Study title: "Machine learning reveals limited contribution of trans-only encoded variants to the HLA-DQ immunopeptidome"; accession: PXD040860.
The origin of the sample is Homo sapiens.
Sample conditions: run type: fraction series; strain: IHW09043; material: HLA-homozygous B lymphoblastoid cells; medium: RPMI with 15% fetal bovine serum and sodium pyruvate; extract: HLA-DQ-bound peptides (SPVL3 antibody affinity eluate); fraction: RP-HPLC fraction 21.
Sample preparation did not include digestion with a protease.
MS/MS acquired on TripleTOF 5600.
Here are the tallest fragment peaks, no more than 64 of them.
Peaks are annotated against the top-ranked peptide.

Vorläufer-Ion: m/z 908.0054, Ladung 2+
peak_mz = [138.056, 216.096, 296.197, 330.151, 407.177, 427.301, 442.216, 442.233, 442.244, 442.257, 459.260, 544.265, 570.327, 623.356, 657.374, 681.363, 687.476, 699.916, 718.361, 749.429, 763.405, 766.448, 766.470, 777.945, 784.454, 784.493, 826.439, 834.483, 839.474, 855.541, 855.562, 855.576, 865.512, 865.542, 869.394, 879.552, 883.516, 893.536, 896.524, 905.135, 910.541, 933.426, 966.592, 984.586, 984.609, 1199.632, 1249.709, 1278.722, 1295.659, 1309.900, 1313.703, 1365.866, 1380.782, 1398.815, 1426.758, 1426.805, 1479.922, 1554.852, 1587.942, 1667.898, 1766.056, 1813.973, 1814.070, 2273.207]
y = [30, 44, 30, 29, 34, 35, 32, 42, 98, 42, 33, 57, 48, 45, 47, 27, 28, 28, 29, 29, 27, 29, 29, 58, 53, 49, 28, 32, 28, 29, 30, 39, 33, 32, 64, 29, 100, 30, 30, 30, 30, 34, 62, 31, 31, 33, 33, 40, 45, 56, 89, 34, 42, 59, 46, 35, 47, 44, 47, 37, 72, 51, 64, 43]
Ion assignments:
442.244  b(4)
570.327  b(5) +K
784.454  b(7) +LT
984.586  b(9) +VT
1313.703  b(12) +SQN
657.374  b(12)^2+
1426.805  b(13) +L
1554.852  b(14) +Q
777.945  b(14)^2+
834.483  b(15)^2+ +L
766.448  b(7)-H2O
865.512  b(8)-H2O
966.592  b(9)-H2O
1398.815  a(13)
Possible identities:
- GRLDKLTVTSQNLQLE | near certain
Theoretical neutral mass: 1813.9898 Da | Backbone bonds with an ion: 8 of 15 | Species: Homo sapiens | Neutral mass: 1813.996 Da | Order not shown by the fragments: G1-D4, L6-T7, V8-T9, S10-N12